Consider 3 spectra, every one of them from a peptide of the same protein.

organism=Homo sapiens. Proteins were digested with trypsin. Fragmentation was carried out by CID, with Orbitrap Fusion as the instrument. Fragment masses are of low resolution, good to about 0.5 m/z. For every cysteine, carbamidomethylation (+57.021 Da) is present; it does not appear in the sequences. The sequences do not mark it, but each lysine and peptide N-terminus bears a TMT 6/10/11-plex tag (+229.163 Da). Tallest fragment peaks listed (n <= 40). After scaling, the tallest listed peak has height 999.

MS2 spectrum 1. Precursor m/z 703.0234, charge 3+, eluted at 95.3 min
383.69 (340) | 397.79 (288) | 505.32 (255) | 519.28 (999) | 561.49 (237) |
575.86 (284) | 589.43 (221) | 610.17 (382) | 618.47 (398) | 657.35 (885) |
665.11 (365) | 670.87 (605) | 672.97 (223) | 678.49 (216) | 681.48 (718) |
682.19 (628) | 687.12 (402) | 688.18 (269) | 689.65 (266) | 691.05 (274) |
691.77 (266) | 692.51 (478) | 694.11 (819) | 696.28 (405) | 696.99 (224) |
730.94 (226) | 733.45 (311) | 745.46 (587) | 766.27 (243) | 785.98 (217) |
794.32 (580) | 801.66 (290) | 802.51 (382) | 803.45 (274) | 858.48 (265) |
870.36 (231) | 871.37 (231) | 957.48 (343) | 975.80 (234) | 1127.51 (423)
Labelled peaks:
mz,ion
505.32,y4
618.47,y5 +L
733.45,y6 +D
870.36,y7 +H
957.48,y8 +S
1127.51,y10 +GL
794.32,b5
397.79,b5^2
519.28,b7^2 +WG
575.86,b8^2 +L
745.46,b11^2 +SHD
858.48,b13^2 +LL
657.35,b4 or y11^2
696.99,precursor-H2O^3
Putative peptide: CLPGHWGLSHDLLGCR
Probability correct: 99%

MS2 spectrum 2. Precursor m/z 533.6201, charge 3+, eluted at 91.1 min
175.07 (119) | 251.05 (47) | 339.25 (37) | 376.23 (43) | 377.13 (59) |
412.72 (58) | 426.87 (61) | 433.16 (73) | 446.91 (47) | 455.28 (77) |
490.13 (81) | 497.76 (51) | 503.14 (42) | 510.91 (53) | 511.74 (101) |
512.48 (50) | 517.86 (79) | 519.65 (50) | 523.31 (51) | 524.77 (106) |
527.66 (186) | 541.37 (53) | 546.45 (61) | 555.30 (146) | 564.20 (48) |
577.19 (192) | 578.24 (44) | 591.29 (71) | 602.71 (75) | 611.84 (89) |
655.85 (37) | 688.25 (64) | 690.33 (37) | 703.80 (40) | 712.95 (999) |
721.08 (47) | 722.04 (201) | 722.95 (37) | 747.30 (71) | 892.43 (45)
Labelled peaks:
mz,ion
175.07,y1 +R
377.13,y3 +SD
490.13,y4 +I
577.19,y5 +S
690.33,y6 +L
747.30,y7 +G
251.05,b2^2 +RD
455.28,b6^2
511.74,b7^2 +L
555.30,b8^2 +S
611.84,b9^2 +I
712.95,b11^2 +SD
688.25,b4-NH3
703.80,b11-H2O^2
527.66,precursor-H2O^3
578.24,y5+i
Putative peptide: RDGFFGLSISDR
Probability correct: 99%

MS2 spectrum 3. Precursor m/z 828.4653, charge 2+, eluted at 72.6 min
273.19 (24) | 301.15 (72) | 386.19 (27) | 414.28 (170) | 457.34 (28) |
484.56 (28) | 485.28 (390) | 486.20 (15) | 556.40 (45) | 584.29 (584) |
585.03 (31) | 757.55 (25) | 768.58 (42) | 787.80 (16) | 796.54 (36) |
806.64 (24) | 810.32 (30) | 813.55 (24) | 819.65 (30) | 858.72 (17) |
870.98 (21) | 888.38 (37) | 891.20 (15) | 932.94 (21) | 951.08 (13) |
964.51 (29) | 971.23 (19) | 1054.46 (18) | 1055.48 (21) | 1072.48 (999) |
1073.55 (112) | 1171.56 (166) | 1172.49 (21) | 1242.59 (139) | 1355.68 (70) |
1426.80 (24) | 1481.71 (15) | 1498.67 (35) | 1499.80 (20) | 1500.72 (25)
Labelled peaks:
mz,ion
888.38,y9
1072.48,y11 +PS
1171.56,y12 +V
1242.59,y13 +A
1355.68,y14 +L
301.15,b1 +A
414.28,b2 +L
485.28,b3 +A
584.29,b4 +V
768.58,b6 +PS
964.51,b8 +PV
1481.71,b14
1054.46,y11-H2O
1055.48,y11-NH3
273.19,a1
457.34,a3
556.40,a4
819.65,precursor-H2O^2
486.20,b3+i
1073.55,y11+i
1172.49,y12+i
Putative peptide: ALAVPSPVSNSASAR
Probability correct: 99%

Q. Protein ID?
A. Laminin subunit beta-2 (LAMB2, P55268).